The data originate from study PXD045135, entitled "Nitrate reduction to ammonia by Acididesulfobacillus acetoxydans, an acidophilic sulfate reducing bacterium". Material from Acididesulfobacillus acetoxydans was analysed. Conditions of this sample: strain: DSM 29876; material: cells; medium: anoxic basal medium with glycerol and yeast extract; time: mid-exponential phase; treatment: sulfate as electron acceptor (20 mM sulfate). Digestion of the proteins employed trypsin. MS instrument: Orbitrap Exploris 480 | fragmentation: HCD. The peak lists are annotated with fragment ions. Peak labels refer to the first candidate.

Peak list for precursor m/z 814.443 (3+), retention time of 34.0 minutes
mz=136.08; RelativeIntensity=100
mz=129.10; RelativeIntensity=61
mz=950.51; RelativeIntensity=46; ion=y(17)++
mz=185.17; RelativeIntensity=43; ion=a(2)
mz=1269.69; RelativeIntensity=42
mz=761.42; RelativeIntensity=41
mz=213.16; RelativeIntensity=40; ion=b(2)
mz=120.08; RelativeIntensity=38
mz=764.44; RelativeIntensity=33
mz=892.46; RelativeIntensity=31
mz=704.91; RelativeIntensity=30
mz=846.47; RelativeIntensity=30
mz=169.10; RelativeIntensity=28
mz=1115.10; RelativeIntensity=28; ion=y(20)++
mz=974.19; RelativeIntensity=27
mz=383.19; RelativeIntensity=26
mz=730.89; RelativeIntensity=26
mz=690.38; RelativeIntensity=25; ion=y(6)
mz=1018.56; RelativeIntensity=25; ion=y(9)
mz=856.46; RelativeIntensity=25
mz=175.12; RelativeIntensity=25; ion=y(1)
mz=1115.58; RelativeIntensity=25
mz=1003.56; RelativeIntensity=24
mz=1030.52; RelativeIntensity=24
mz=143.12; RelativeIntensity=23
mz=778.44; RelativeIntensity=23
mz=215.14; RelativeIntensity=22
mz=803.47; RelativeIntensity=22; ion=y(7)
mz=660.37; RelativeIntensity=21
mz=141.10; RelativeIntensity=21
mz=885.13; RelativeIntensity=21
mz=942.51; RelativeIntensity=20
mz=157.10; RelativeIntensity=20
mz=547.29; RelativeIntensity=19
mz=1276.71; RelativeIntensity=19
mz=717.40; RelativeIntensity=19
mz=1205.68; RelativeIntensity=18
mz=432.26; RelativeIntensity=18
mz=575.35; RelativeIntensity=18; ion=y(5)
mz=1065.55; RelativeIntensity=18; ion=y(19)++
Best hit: VIVTEPGKWAQDVSQIDLTVSR - high
PTMs: none
Formula: C108H177N29O35
Intensity explained: 25%
Bonds covered: 8 of 21
From protein: Bacterial capsule synthesis protein PGA_cap YfkN (DEACI_0585, A0A8S0WNU7)
Protein's organism: Acididesulfobacillus acetoxydans
Neutral mass: 2440.307 Da
Stretches of unproven order: V1-I2, T4-E5, P6-V13, S14-Q15, L18-S21